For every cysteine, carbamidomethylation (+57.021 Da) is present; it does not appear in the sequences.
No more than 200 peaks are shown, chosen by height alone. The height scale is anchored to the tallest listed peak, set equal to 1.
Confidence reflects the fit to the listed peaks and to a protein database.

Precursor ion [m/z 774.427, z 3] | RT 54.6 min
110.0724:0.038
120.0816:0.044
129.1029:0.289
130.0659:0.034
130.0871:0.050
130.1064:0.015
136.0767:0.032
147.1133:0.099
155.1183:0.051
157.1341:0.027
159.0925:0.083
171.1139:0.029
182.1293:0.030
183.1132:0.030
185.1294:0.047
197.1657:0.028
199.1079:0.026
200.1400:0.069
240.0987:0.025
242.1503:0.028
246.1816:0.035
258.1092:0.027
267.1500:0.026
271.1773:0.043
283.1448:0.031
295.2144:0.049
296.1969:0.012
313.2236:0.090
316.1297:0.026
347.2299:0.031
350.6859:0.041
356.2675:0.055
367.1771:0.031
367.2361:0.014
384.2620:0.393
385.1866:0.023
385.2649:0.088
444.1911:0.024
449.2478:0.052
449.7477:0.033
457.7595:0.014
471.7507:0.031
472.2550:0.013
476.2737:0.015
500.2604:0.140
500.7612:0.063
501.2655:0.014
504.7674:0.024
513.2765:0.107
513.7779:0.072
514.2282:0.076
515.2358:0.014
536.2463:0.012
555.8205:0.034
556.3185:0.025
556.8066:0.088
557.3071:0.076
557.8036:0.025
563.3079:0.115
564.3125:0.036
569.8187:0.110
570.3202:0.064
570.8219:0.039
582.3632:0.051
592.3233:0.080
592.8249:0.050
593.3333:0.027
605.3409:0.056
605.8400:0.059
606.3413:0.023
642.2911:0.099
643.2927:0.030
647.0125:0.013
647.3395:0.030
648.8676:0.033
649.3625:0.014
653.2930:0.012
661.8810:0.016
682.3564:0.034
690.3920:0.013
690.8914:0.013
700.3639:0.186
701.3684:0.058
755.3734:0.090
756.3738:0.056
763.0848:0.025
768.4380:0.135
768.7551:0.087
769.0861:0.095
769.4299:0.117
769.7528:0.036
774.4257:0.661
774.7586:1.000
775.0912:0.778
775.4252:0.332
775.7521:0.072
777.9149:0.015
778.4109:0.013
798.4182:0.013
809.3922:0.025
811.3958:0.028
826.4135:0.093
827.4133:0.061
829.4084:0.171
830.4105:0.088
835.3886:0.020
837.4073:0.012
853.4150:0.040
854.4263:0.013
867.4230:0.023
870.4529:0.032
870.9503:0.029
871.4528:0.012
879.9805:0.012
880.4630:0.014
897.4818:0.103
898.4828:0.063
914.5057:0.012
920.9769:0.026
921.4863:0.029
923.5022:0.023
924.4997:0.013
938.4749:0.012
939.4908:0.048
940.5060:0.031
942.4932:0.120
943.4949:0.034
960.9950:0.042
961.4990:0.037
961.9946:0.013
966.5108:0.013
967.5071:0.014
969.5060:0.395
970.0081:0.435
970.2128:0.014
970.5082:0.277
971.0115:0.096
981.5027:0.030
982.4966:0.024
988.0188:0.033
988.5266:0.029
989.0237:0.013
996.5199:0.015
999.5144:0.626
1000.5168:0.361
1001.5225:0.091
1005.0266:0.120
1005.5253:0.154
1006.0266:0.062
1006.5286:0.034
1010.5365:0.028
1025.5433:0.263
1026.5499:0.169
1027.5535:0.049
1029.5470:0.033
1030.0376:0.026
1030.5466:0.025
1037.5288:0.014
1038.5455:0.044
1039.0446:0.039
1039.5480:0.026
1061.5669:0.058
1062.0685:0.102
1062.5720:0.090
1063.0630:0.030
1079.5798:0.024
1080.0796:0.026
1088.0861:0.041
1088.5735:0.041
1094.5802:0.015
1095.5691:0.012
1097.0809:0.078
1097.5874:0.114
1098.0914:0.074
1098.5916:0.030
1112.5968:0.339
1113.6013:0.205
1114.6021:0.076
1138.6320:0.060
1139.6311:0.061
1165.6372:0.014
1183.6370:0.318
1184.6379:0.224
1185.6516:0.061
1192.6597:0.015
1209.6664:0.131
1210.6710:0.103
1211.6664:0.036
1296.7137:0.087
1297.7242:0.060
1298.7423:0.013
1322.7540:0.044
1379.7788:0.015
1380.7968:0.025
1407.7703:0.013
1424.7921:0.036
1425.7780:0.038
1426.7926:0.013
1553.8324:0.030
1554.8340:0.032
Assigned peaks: 147.1133 y1; 246.1816 y2; 347.2299 y3; 476.2737 y4; 563.3079 y5; 700.3639 y6; 350.6859 y6++; 829.4084 y7; 942.4932 y8; 471.7507 y8++; 999.5144 y9; 500.2604 y9++; 1112.5968 y10; 556.8066 y10++; 1183.6370 y11; 592.3233 y11++; 1296.7137 y12; 648.8676 y12++; 1424.7921 y13; 1553.8324 y14; 870.4529 y15++; 920.9769 y16++; 969.5060 y17++; 1005.0266 y18++; 1061.5669 y19++; 1097.0809 y20++; 200.1400 b2; 313.2236 b3; 384.2620 b4; 582.3632 b6; 768.4380 b7; 897.4818 b8; 449.2478 b8++; 1025.5433 b9; 513.2765 b9++; 1138.6320 b10; 569.8187 b10++; 1209.6664 b11; 605.3409 b11++; 1322.7540 b12; 661.8810 b12++; 1379.7788 b13; 690.3920 b13++; 879.9805 b16++; 923.5022 b17++; 988.0188 b18++; 1038.5455 b19++; 1088.0861 b20++; 129.1029 y1-H2O; 130.0871 y1-NH3; 682.3564 y6-H2O; 811.3958 y7-H2O; 981.5027 y9-H2O; 1094.5802 y10-H2O; 1095.5691 y10-NH3; 1165.6372 y11-H2O; 1407.7703 y13-NH3; 960.9950 y17-NH3++; 996.5199 y18-NH3++; 1088.5735 y20-NH3++; 182.1293 b2-H2O; 183.1132 b2-NH3; 295.2144 b3-H2O; 296.1969 b3-NH3; 367.2361 b4-NH3; 880.4630 b8-NH3; 504.7674 b9-NH3++; 914.5057 b17-H2O++; 1029.5470 b19-H2O++; 1079.5798 b20-NH3++; 356.2675 a4; 768.7551 prec-NH3+++; 774.4257 prec+++; 157.1341 int AL-CO; 171.1139 int LG; 185.1294 int AL; 199.1079 int PT; 240.0987 int EQ-H2O; 242.1503 int QL; 258.1092 int EQ; 316.1297 int WE; 367.1771 int PTW-H2O; 385.1866 int PTW; 444.1911 int WEQ; 514.2282 int PTWE; 642.2911 int PTWEQ; 755.3734 int PTWEQL; 110.0724 imm H; 159.0925 imm W; 130.1064 y1-H2O isotope; 385.2649 b4 isotope; 449.7477 b8++ isotope; 472.2550 y8++ isotope; 500.7612 y9++ isotope; 501.2655 y9++ 2nd isotope; 513.7779 b9++ isotope; 515.2358 int PTWE isotope; 557.3071 y10++ isotope; 557.8036 y10++ 2nd isotope; 564.3125 y5 isotope; 570.3202 b10++ isotope; 570.8219 b10++ 2nd isotope; 592.8249 y11++ isotope; 605.8400 b11++ isotope; 606.3413 b11++ 2nd isotope; 643.2927 int PTWEQ isotope; 690.8914 b13++ isotope; 701.3684 y6 isotope; 756.3738 int PTWEQL isotope; 769.0861 prec-NH3+++ isotope; 774.7586 prec+++ isotope; 775.0912 prec+++ 2nd isotope; 775.4252 prec+++ 3rd isotope; 830.4105 y7 isotope; 870.9503 y15++ isotope; 871.4528 y15++ 2nd isotope; 898.4828 b8 isotope; 921.4863 y16++ isotope; 943.4949 y8 isotope; 961.4990 y17-NH3++ isotope; 961.9946 y17-NH3++ 2nd isotope; 970.0081 y17++ isotope; 970.5082 y17++ 2nd isotope; 971.0115 y17++ 3rd isotope; 988.5266 b18++ isotope; 989.0237 b18++ 2nd isotope; 1000.5168 y9 isotope; 1001.5225 y9 2nd isotope; 1005.5253 y18++ isotope; 1006.0266 y18++ 2nd isotope; 1006.5286 y18++ 3rd isotope; 1026.5499 b9 isotope; 1027.5535 b9 2nd isotope; 1039.0446 b19++ isotope; 1039.5480 b19++ 2nd isotope; 1062.0685 y19++ isotope; 1062.5720 y19++ 2nd isotope; 1080.0796 b20-NH3++ isotope; 1097.5874 y20++ isotope; 1098.0914 y20++ 2nd isotope; 1098.5916 y20++ 3rd isotope; 1113.6013 y10 isotope; 1114.6021 y10 2nd isotope; 1139.6311 b10 isotope; 1184.6379 y11 isotope; 1185.6516 y11 2nd isotope; 1210.6710 b11 isotope; 1211.6664 b11 2nd isotope; 1297.7242 y12 isotope; 1554.8340 y14 isotope
Peptide call: KALAPTWEQLALGLEHSETVK
Reliability: 99%
Calculated monoisotopic mass: 2320.2427 Da | Bond coverage: 20 of 20 | Protein match: Thioredoxin domain-containing protein 5 (TXNDC5, Q8NBS9) | Taxon: Homo sapiens

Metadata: The sample was prepared from Homo sapiens. MS2 fragmentation method: HCD.